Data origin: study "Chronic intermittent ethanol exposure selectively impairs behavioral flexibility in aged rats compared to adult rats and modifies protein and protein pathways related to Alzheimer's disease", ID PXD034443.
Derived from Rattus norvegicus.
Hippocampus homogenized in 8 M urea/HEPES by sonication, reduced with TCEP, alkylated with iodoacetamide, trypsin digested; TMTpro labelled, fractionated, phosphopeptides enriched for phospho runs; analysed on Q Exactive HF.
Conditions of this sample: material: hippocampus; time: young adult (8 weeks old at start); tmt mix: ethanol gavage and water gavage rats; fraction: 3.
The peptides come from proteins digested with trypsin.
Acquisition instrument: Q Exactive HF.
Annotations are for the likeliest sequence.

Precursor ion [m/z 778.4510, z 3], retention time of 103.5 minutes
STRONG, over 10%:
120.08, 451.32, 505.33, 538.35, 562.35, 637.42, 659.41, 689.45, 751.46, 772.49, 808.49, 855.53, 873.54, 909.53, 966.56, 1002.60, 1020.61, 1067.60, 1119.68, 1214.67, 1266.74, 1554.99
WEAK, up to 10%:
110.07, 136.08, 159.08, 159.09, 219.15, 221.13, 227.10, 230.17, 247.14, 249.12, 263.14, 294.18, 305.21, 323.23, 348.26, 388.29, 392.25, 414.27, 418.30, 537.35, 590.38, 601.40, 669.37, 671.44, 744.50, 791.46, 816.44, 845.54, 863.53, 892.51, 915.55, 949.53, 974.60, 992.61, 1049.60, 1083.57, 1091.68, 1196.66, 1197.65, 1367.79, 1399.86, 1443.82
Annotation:
120.08 → imm. F
159.08 → int TG
219.15 → int FV-CO
221.13 → int TF-CO
247.14 → int FV
249.12 → int TF
305.21 → whole tag
392.25 → b1
451.32 → y1
505.33 → b2
538.35 → y2
562.35 → b3
637.42 → y3
659.41 → b4
744.50 → a5
751.46 → y4
772.49 → b5
791.46 → y5-NH3
808.49 → y5
845.54 → a6
855.53 → b6-H2O
873.54 → b6
892.51 → y6-NH3
909.53 → y6
949.53 → y7-NH3
966.56 → y7
992.61 → a7
1002.60 → b7-H2O
1020.61 → b7
1049.60 → y8-H2O
1067.60 → y8
1091.68 → a8
1119.68 → b8
1196.66 → y9-H2O
1197.65 → y9-NH3
1214.67 → y9
1266.74 → b9
1367.79 → b10
Interpretation: [+304.2071]-SIGPLTFVFTGTGNVSK[+304.2071], 0.99
Error: +1.0 ppm
Intensity explained: 82%
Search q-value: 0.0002
Taxon: Rattus norvegicus